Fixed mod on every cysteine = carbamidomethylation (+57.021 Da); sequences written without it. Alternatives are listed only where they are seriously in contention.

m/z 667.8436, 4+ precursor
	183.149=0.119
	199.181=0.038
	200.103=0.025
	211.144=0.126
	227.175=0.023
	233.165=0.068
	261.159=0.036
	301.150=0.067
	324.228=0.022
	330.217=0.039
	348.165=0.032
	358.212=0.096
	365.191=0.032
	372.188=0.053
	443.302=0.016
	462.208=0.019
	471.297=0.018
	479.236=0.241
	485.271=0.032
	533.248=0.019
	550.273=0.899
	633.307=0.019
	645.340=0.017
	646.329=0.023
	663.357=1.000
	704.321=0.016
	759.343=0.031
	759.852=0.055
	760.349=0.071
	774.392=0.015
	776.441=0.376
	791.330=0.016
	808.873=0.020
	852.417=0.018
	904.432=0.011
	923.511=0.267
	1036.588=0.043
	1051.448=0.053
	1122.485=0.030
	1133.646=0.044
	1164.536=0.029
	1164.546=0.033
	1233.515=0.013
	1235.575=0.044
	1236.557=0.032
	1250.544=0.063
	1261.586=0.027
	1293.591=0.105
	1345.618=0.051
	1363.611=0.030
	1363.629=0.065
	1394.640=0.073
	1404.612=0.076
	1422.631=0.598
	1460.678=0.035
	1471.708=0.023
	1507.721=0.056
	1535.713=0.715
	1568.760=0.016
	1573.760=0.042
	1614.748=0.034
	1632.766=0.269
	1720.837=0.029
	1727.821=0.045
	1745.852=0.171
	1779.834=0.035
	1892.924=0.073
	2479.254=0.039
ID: TAQALM(ox)DFNREELPLFILANW(kyn)R
Certainty: very likely, 90%
Close rivals: -
Modified residues: oxidation on M6 and oxidation to kynurenine on W21
Formula: C120H186N32O35S
Calculated monoisotopic mass: 2667.3479 Da
Precursor mass error: -1.0 ppm
Explained intensity: 88%
Backbone bonds with an ion: 14 of 21
Measured neutral mass: 2667.345 Da
Order not fixed by the main ion series: T1-Q3, M6-R10, W21-R22
Ion assignments:
- 663.357: y5
- 550.273: y4
- 1535.713: b13
- 1422.631: b12
- 776.441: y6
- 1632.766: b14
- 923.511: y7
- 479.236: y3
- 1745.852: b15
- 211.144: internal-LP
- 183.149: internal-LP-CO
- 1293.591: b11
- 358.212: internal-PLF
- 1404.612: b12-H2O
- 1394.640: a12
- 1892.924: b16
- 760.349: b13-NH3 2+ M+1
- 233.165: internal-LF-CO
- 301.150: b3
- 1507.721: a13
- 759.852: b13-NH3 2+
- 372.188: b4
- 1133.646: y9
- 1036.588: y8
- 2479.254: y20-NH3
- 199.181: internal-IL-CO
- 261.159: internal-LF
- 1614.748: b14-H2O
- 1164.546: b10
- 485.271: b5
- 348.165: y2-NH3
- 365.191: y2
- 200.103: internal-AQ
- 1471.708: b13-CH4SO
- 646.329: y5-NH3
- 227.175: internal-IL
- 324.228: internal-LPL
- 533.248: y4-NH3
- 462.208: y3-NH3
- 471.297: internal-LPLF
- 1568.760: b14-CH4SO

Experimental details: organism=Arabidopsis thaliana. Sample conditions: strain: Col-0; material: root; treatment: biotin 150 µM, 1 h; extract: streptavidin pull-down of biotinylated proteins. Digestion enzyme: trypsin. Which instrument? Q Exactive HF. Fragment peaks have been charge-reduced to 1+ wherever their charge could be determined.